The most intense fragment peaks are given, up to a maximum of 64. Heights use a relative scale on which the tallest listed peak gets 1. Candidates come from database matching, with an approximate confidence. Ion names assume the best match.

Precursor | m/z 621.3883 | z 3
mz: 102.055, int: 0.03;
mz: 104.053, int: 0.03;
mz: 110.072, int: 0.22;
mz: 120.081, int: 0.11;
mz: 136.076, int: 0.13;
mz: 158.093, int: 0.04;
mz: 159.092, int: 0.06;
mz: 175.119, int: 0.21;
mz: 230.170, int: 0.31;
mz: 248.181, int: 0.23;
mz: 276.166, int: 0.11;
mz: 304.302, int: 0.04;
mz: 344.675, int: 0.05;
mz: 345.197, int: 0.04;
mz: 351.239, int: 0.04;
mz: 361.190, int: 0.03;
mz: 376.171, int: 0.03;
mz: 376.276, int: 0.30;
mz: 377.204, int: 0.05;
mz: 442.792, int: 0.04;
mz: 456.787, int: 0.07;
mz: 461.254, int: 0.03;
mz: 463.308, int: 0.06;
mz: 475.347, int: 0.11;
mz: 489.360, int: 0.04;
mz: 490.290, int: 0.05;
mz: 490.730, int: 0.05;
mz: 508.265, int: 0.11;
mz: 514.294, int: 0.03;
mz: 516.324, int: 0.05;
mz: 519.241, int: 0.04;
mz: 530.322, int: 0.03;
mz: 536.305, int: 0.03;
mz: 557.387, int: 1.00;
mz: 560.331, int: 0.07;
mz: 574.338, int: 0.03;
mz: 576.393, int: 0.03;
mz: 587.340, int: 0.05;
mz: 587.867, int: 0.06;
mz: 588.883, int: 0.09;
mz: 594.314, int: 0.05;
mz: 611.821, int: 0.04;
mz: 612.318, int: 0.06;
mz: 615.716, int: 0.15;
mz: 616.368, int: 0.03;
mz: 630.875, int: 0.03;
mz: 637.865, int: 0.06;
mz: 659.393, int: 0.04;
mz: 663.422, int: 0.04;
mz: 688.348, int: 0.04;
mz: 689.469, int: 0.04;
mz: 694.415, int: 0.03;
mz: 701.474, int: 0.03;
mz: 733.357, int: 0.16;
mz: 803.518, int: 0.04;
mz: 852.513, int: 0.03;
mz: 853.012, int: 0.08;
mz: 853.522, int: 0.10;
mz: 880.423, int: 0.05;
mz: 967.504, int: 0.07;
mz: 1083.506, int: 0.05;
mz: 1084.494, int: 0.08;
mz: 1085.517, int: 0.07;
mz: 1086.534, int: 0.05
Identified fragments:
- 376.276: y1 +K[TMT6plex]
- 475.347: y2 +V
- 689.469: y4 +TL
- 803.518: y5 +N
- 701.474: b2 +[TMT6plex]-K[TMT6plex]N
- 351.239: b2++
- 456.787: b4++ +PN
- 530.322: b5++ +F
- 587.340: b6++ +N
- 637.865: b7++ +T
- 694.415: b8++ +L
- 615.716: precursor-NH3+++
- 120.081: immonium F
- 230.170: whole tag
Rank 1: [TMT6plex]-K[TMT6plex]NPNFNTLVK[TMT6plex]
Chance of being right: 99%
Modifications: a TMT 6/10/11-plex tag on the N-terminus, a TMT 6/10/11-plex tag on K1 and a TMT 6/10/11-plex tag on K10 | Formula: C77[13C]12H147N18[15N]3O21 | Matched intensity: 25%

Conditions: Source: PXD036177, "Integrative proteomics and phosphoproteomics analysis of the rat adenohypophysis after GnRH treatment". Material from Rattus norvegicus was analysed. Conditions of this sample: material: adenohypophysis; multiplexed conditions: negative control and GnRH (gonadorelin) treated. Peptides were generated by digestion with trypsin. Fragmentation: HCD; instrument: Q Exactive HF.